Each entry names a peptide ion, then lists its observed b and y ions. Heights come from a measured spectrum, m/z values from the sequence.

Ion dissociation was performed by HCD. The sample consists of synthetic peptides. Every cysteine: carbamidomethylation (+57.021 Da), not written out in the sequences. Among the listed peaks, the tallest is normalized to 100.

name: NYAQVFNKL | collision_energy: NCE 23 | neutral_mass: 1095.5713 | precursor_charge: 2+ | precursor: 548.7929
         m/z    Intensity        label
--------------------------------------
    132.1019            2           y1
    260.1969            9           y2
    278.1135           54           b2
    349.1506           26           b3
    374.2398           10           y3
    374.7213            1        y6 2+
    410.2398            2        y7 2+
    477.2092           12           b4
    483.2456            7        b8 2+
    491.7715            7        y8 2+
    521.3082           29           y4
    576.2776           14           b5
    620.3766           23           y5
    723.3461            5           b6
    748.4352           33           y6
    819.4723          100           y7
    837.3890            5           b7
    965.4839            3           b8
    982.5356            3           y8
//

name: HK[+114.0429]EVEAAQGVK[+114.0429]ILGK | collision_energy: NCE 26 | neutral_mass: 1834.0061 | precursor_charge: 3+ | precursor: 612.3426
         m/z    Intensity        label
--------------------------------------
    147.1128           12           y1
    204.1343           42           y2
    317.2183           20           y3
    369.1825            5        b5 2+
    380.2041            5           b2
    386.2580            5        y6 2+
    404.7010           22        b6 2+
    414.7687           20        y7 2+
    430.3024           14           y4
    440.2196           41        b7 2+
    478.7980           15        y8 2+
    504.2489           29        b8 2+
    509.2467            5           b3
    514.3166            8        y9 2+
    532.7596           25        b9 2+
    549.8351            5       y10 2+
    582.2938           11       b10 2+
    608.3151            7           b4
    672.4403           41           y5
    703.3628           12       b11 2+
    737.3577           21           b5
    759.9048           13       b12 2+
    771.5087           13           y6
    808.3948           33           b6
    816.4468           24       b13 2+
    828.5302          100           y7
    844.9576            7       b14 2+
    849.4809            5       y14 2+
    879.4319           46           b7
    956.5887           30           y8
   1007.4905           16           b8
   1027.6259            7           y9
   1064.5120            7           b9
   1163.5803            9          b10
//

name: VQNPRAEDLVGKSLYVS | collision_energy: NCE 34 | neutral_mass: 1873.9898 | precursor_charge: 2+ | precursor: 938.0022
         m/z    Intensity        label
--------------------------------------
    205.1183            6           y2
    228.1343           36           b2
    342.1772           11           b3
    368.1816            3           y3
    455.7225            6        b8 2+
    512.2645            7        b9 2+
    561.7988            3       b10 2+
    590.3094            3       b11 2+
    595.3311            8           b5
    654.3569            6       b12 2+
    666.3682            2           b6
    696.3926            3           y6
    697.8730           60       b13 2+
    753.4141            5           y7
    754.4150           18       b14 2+
    767.4172            4       y14 2+
    795.4108           12           b7
    835.9467            5       b15 2+
    885.4809            3       b16 2+
    910.4377          100           b8
   1023.5218           62           b9
   1122.5902           97          b10
   1179.6117           56          b11
   1209.6361            2          y11
   1307.7067           22          b12
   1394.7386            4          b13
   1507.8228            3          b14
//

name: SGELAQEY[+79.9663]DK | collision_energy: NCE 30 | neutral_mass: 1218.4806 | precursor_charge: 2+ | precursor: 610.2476
         m/z    Intensity        label
--------------------------------------
    145.0608           23           b2
    147.1128            4           y1
    262.1397            6           y2
    274.1034           76           b3
    381.6389            3        y5 2+
    387.1874           14           b4
    417.1575            2        y6 2+
    458.2245            9           b5
    473.6995            4        y7 2+
    505.1694           21           y3
    634.2120           30           y4
    762.2706           11           y5
    833.3077          100           y6
    946.3918           37           y7
   1075.4343            2           y8
   1132.4558            2           y9
//

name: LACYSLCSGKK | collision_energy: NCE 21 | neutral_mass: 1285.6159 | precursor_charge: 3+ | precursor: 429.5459
         m/z    Intensity        label
--------------------------------------
    147.1128            2           y1
    185.1284           18           b2
    290.1496            4        y5 2+
    332.2292            2           y3
    345.1591            4           b3
    346.6916            1        y6 2+
    390.2076            4        y7 2+
    419.2613            6           y4
    471.7393           14        y8 2+
    551.7546          100        y9 2+
    579.2919           11           y5
    587.2732           73       y10 2+
    595.2545            3           b5
    692.3760            4           y6
    779.4080            9           y7
    942.4713            5           y8
//

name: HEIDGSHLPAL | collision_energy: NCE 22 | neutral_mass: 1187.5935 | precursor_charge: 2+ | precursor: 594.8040
         m/z    Intensity        label
--------------------------------------
    132.1019            1           y1
    203.1390            2           y2
    267.1088           15           b2
    300.1918          100           y3
    319.1870            3        y6 2+
    380.1928            4           b3
    388.6697            8        b7 2+
    413.2758            8           y4
    445.2118           17        b8 2+
    493.7382            9        b9 2+
    495.2198            3           b4
    529.2567           38       b10 2+
    694.3882            3           y7
    776.3322           11           b7
    809.4152            4           y8
    889.4163           97           b8
    922.4993           13           y9
   1051.5419            7          y10
//

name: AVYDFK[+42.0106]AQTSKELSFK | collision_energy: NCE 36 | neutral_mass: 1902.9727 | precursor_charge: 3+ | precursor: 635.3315
         m/z    Intensity        label
--------------------------------------
    147.1128           56           y1
    171.1128           68           b2
    294.1812           32           y2
    381.2133           43           y3
    494.2973           32           y4
    569.8088           23       y10 2+
    596.2715           20           b5
    623.3399           29           y5
    654.8615           44       y11 2+
    728.3958           50       y12 2+
    751.4349           19           y6
    785.9092           28       y13 2+
    838.4669           26           y7
    867.4409           17       y14 2+
    939.5146           58           y8
   1067.5731           38           y9
   1138.6102          100          y10
   1308.7158           15          y11
//

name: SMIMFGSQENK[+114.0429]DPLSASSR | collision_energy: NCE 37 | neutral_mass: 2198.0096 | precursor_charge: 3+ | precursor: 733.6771
         m/z    Intensity        label
--------------------------------------
    175.1190            9           y1
    219.0798           34           b2
    262.1510            3           y2
    332.1638           16           b3
    349.1830            9           y3
    359.1981            2        y7 2+
    420.2201           11           y4
    463.2043            1           b4
    507.2521           26           y5
    620.3362            7           y6
    717.3890          100           y7
    795.3793            1       y14 2+
    832.4159           17           y8
   1074.5538            5           y9
   1188.5967            7          y10
   1317.6393            5          y11
   1589.7513            2          y14
//

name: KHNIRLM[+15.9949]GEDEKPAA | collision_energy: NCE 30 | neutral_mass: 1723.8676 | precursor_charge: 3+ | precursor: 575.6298
         m/z    Intensity        label
--------------------------------------
    258.1448          100           y3
    266.1612           14           b2
    386.2398            3           y4
    515.2824           19           y5
    548.2900            6        b9 2+
    605.8035           33       b10 2+
    616.8006            6       y11 2+
    670.3248           47       b11 2+
    673.3427           11       y12 2+
    730.3641           81       y13 2+
    734.3723           64       b12 2+
    798.8936           86       y14 2+
   1339.6423            3          b11
//

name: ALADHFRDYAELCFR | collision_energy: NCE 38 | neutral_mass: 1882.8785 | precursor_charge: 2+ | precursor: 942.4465
         m/z    Intensity        label
--------------------------------------
    175.1190           28           y1
    185.1284           17           b2
    322.1874           12           y2
    482.2180            5           y3
    508.2514           13           b5
    545.2593            4        b9 2+
    580.7778            7       b10 2+
    595.3021           24           y4
    645.2991           16       b11 2+
    655.3198            6           b6
    688.8244            5       y10 2+
    724.3447            5           y5
    757.3539          100       y11 2+
    795.3818           12           y6
    926.4479           12           b8
    958.4451           30           y7
   1073.4720           27           y8
   1289.5909           16          b11
   1402.6750            5          b12
//

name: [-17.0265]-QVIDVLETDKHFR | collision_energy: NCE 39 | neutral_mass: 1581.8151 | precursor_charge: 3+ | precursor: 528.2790
         m/z    Intensity        label
--------------------------------------
    175.1190           37           y1
    211.1077            9           b2
    230.1268           10        y3 2+
    294.1743           11        y4 2+
    322.1874           48           y2
    324.1918           20           b3
    351.6877            8        y5 2+
    402.2116           40        y6 2+
    439.2187           22           b4
    459.2463           70           y3
    466.7329           32        y7 2+
    523.2749           84        y8 2+
    572.8091           23        y9 2+
    587.3412           86           y4
    630.3226           42       y10 2+
    631.3248            6       b11 2+
    686.8646            2       y11 2+
    702.3682           39           y5
    803.4158           99           y6
    932.4584          100           y7
   1045.5425           52           y8
   1144.6110            2           y9
   1259.6378            2          y10
//